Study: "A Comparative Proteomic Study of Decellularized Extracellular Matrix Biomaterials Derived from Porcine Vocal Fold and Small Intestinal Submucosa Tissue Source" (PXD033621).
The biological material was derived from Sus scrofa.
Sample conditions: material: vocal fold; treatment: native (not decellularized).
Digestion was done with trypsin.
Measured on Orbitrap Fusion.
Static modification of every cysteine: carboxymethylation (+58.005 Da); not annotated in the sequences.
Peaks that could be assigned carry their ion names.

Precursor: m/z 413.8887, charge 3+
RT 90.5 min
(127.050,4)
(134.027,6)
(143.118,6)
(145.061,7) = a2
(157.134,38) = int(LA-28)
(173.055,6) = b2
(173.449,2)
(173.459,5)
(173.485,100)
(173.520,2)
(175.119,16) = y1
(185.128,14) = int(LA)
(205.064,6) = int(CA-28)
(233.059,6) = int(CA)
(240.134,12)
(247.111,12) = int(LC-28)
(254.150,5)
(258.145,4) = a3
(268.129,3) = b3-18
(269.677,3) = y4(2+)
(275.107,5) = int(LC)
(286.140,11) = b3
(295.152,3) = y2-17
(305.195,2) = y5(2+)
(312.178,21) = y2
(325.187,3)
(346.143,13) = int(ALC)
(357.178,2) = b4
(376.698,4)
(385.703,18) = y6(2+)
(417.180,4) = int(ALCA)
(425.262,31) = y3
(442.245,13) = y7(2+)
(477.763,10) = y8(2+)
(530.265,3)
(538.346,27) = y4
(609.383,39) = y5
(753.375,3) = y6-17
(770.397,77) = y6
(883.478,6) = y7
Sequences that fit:
* DGLALCALIHR (0.99)
Elemental formula: C53H90N16O16S
Precursor mass error: +0.1 ppm
Matched intensity: 72%
Bonds covered: 9 of 10
Neutral mass: 1238.644 Da
Order taken from the database: D1-G2